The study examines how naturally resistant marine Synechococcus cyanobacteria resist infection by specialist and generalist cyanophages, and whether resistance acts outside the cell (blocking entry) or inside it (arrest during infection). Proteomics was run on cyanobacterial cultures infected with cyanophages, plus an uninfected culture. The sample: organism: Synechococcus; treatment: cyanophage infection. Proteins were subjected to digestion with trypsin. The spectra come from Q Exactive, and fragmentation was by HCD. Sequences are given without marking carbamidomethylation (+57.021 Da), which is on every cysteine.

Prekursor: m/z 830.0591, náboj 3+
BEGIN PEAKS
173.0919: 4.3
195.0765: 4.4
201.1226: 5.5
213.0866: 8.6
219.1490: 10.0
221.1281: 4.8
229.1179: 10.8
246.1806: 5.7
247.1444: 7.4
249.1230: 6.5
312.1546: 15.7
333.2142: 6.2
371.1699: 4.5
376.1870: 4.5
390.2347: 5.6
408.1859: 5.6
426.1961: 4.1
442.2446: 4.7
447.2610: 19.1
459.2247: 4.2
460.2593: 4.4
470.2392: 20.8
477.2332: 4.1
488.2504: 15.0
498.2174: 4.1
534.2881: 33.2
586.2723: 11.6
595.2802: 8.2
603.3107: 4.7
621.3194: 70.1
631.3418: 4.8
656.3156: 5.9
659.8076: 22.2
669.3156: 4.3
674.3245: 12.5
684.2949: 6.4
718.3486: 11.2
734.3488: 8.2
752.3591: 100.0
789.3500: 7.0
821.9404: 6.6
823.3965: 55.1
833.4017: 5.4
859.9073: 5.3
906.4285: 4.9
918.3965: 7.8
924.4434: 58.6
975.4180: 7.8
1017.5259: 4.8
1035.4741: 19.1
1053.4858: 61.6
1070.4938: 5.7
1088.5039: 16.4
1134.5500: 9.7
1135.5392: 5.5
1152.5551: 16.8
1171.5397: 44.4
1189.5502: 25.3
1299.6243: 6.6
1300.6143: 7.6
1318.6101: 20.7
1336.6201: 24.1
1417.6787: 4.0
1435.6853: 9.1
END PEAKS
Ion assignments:
m/z 246.1806: y2+
m/z 333.2142: y3+
m/z 390.2347: y4+
m/z 534.2881: y6+
m/z 621.3194: y7+
m/z 752.3591: y8+
m/z 823.3965: y9+
m/z 924.4434: y10+
m/z 1053.4858: y11+
m/z 1152.5551: y12+
m/z 1299.6243: y13+
m/z 488.2504: b5+
m/z 674.3245: b6+
m/z 789.3500: b7+
m/z 918.3965: b8+
m/z 975.4180: b9+
m/z 1088.5039: b10+
m/z 1189.5502: b11+
m/z 1336.6201: b12+
m/z 1435.6853: b13+
m/z 603.3107: y7-H2O+
m/z 734.3488: y8-H2O+
m/z 906.4285: y10-H2O+
m/z 1035.4741: y11-H2O+
m/z 1134.5500: y12-H2O+
m/z 371.1699: b4-H2O+
m/z 470.2392: b5-H2O+
m/z 656.3156: b6-H2O+
m/z 1070.4938: b10-H2O+
m/z 1171.5397: b11-H2O+
m/z 1318.6101: b12-H2O+
m/z 1417.6787: b13-H2O+
m/z 173.0919: internal TA
m/z 201.1226: internal VE-CO
m/z 219.1490: internal FV-CO
m/z 221.1281: internal TF-CO
m/z 229.1179: internal VE
m/z 247.1444: internal FV
m/z 249.1230: internal TF
m/z 376.1870: internal FVE
m/z 477.2332: internal TFVE
Proposed sequence: FGPSVWDEGLTFVETAMSSGGSVK
Match confidence: 99%
Bond coverage: 17 of 23
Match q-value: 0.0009
Specificity: one end was not made by the enzyme